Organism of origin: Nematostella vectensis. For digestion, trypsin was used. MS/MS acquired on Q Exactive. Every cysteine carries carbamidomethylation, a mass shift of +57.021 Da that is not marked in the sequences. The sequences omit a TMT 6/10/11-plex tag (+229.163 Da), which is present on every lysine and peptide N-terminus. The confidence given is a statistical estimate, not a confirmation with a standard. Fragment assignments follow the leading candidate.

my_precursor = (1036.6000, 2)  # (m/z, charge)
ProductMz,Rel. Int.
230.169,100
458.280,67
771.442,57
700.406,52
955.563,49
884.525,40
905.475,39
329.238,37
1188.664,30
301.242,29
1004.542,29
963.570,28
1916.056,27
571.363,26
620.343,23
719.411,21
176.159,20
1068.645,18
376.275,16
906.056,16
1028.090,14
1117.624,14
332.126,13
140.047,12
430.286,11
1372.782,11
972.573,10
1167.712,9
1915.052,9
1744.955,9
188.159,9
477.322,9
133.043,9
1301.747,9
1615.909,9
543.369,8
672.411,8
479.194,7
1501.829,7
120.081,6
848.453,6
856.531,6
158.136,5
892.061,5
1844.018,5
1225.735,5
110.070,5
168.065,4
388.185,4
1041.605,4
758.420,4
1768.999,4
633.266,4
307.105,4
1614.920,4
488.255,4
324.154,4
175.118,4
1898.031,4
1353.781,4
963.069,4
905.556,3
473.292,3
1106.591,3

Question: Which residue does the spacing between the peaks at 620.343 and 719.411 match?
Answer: Between the peaks lies a gap of 99.068, matching valine (V), for which the residue mass is 99.068.

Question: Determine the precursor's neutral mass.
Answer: From (m/z − 1.00728) × 2 we get 2071.185 Da.

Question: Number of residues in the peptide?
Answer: 15 amino acid residues.

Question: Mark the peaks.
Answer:
230.169 → intact tag
301.242 → a1
329.238 → b1
430.286 → a2
458.280 → b2
473.292 → internal KD
543.369 → a3
571.363 → b3
620.343 → y3
672.411 → a4
700.406 → b4
719.411 → y4
771.442 → b5
848.453 → y5
856.531 → a6
884.525 → b6
905.475 → y6
905.556 → b13++
955.563 → b7
963.069 → b14++
1004.542 → y7
1028.090 → prec-NH3++
1068.645 → b8
1117.624 → y8
1167.712 → b9
1188.664 → y9
1301.747 → y10
1353.781 → b11
1372.782 → y11
1501.829 → y12
1614.920 → y13

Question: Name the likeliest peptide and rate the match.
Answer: VEIEAIAIVGEVKDE 0.99

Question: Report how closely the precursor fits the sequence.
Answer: With a calculated m/z of 1036.5982, the error comes to +1.7 ppm.

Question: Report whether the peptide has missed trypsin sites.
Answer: Missed sites: 1, after K13.

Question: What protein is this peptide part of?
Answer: 2-iminobutanoate/2-iminopropanoate deaminase (NEMVEDRAFT_v1g242360, A7S2C7), residues 121 to 135.

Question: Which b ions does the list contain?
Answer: b1, b2, b3, b4, b5, b6, b7, b8, b9, b11, b13 and b14.